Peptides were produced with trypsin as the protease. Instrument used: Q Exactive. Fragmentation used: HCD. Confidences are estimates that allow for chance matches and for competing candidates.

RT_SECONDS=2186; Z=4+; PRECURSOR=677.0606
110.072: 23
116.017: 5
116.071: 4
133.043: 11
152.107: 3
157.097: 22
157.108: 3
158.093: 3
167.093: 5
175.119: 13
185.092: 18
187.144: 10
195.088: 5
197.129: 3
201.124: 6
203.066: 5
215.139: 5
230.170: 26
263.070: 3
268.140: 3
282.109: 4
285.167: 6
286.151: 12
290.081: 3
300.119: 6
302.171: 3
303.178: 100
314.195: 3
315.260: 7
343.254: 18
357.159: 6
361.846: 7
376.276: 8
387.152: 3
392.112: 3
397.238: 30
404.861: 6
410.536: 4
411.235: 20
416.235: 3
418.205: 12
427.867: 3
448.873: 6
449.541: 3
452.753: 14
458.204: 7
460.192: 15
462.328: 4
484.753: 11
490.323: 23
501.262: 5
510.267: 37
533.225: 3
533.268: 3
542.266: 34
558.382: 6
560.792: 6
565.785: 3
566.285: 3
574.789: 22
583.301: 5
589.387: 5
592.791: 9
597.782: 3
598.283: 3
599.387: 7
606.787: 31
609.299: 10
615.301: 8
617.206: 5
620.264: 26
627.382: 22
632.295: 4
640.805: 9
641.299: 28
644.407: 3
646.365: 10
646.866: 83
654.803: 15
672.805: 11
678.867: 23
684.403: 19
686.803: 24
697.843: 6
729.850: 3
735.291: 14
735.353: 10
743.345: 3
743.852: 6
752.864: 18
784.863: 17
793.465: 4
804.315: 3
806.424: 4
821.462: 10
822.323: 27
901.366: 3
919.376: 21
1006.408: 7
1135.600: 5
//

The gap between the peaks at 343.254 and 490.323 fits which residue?
Spacing 147.069 -> phenylalanine (F), residue mass 147.068.

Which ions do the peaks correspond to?
175.119,y1 +R
303.178,y2 +Q
418.205,y3 +D
620.264,y5 +SD
735.291,y6 +D
822.323,y7 +S
919.376,y8 +P
460.192,y8++
1006.408,y9 +S
343.254,b1 +[TMT6plex]-L
490.323,b2 +F
627.382,b3 +H
314.195,b3++
684.403,b4 +G
821.462,b5 +H
411.235,b5++
484.753,b6++ +M[Oxidation]
542.266,b7++ +D
361.846,b7+++
606.787,b8++ +E
404.861,b8+++
686.803,b9++ +C[Carbamidomethyl]
458.204,b9+++
743.345,b10++ +L
157.108,y1-H2O
158.093,y1-NH3
285.167,y2-H2O
286.151,y2-NH3
804.315,y7-H2O
901.366,y8-H2O
597.782,b8-H2O++
784.863,b11-H2O++
315.260,a1
462.328,a2
599.387,a3
793.465,a5
672.805,precursor-NH3++++
157.097,int(SP-CO)
167.093,int(HG-CO)
185.092,int(SP)
187.144,int(LT-CO)
195.088,int(HG)
197.129,int(LT-H2O)
201.124,int(IS)
203.066,int(SD)
215.139,int(LT)
263.070,int(M[Oxidation]D)
282.109,int(PSD-H2O)
290.081,int(EC[Carbamidomethyl])
300.119,int(PSD)
302.171,int(TIS)
387.152,int(SPSD)
392.112,int(M[Oxidation]DE)
617.206,int(PSDSDD)
110.072,H immonium
133.043,C(cam) immonium
230.170,cleaved tag
598.283,b8-H2O++ 13C
743.852,b10++ 13C

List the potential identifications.
[TMT6plex]-LFHGHM[Oxidation]DEC[Carbamidomethyl]LTISPSDSDDQR
Conf.: firm, 99%
Lower-ranked matches: nothing close

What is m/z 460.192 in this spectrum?
m/z 460.192 is assigned as y8++, that is, the last 8 residues (PSDSDDQR), charge 2+.

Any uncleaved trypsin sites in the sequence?
No site was missed.

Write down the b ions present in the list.
b1, b2, b3, b4, b5, b6, b7, b8, b9 and b10.